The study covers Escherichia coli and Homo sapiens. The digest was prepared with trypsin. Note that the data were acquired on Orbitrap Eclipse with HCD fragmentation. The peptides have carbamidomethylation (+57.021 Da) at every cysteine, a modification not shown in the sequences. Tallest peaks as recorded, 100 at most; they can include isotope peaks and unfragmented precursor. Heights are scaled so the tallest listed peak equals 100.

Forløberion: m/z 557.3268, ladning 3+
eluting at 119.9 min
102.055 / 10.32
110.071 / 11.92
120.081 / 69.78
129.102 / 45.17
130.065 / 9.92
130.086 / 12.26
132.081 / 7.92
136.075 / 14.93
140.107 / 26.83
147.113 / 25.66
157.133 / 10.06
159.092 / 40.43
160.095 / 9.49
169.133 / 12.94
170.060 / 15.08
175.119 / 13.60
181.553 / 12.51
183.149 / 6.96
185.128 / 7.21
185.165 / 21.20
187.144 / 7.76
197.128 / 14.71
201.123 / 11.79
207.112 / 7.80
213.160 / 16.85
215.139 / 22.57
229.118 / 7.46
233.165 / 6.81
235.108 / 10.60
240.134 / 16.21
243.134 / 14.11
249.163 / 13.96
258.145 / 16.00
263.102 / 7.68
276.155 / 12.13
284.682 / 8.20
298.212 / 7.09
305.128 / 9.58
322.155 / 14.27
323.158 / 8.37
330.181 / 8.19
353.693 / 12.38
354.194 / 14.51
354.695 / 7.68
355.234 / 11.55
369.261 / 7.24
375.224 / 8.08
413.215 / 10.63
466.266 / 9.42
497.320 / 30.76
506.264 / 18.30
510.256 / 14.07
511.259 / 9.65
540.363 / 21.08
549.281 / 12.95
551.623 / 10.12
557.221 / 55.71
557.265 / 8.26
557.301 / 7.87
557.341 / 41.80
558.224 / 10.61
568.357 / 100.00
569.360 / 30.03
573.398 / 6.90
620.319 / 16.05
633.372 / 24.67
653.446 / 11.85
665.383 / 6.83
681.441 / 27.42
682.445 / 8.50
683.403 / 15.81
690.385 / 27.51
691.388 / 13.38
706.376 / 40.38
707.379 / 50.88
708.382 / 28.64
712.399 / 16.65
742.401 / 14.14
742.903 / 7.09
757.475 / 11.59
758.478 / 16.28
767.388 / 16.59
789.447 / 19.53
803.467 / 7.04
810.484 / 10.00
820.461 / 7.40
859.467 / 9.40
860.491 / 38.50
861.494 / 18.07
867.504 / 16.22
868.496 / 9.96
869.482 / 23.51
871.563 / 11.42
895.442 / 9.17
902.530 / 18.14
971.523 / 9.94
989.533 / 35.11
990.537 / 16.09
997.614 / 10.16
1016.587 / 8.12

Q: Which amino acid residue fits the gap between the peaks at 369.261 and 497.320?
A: The gap equals 128.059 and corresponds to glutamine (Q), which has a residue mass of 128.059.

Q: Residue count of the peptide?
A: 14 residues in total.

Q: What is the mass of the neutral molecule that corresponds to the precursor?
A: From (m/z − 1.00728) × 3 we get 1668.959 Da.

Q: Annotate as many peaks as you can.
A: 568.357 -> b5 | 120.081 -> b2-NH3++ | 129.102 -> y1-H2O | 860.491 -> y7 | 989.533 -> y8 | 497.320 -> b4 | 569.360 -> b5 isotope | 690.385 -> y5 | 681.441 -> b6 | 147.113 -> y1 | 540.363 -> a5 | 506.264 -> y4 | 861.494 -> y7 isotope | 867.504 -> b8 | 990.537 -> y8 isotope | 258.145 -> y2-H2O | 249.163 -> b4++ | 691.388 -> y5 isotope | 130.086 -> y1-NH3 | 276.155 -> y2 | 653.446 -> a6 | 355.234 -> int. GLK[Propionyl] | 102.055 -> imm(E) | 810.484 -> b7 | 971.523 -> y8-H2O | 682.445 -> b6 isotope | 284.682 -> b5++ | 375.224 -> y3 | 369.261 -> b3 | 803.467 -> y6

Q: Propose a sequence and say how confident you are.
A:
1) RVLQALEGLK[Propionyl]MVEK: high

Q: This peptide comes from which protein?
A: Small ribosomal subunit protein eS19 (RPS19, P39019, Homo sapiens), residues 102 to 115.

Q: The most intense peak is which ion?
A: Peak at m/z 568.357, assigned b5: the first 5 residues (RVLQA), charge 1+.

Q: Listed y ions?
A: y1, y2, y3, y4, y5, y6, y7 and y8.

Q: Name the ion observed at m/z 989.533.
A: m/z 989.533 = y8; the last 8 residues (EGLKMVEK), charge 1+.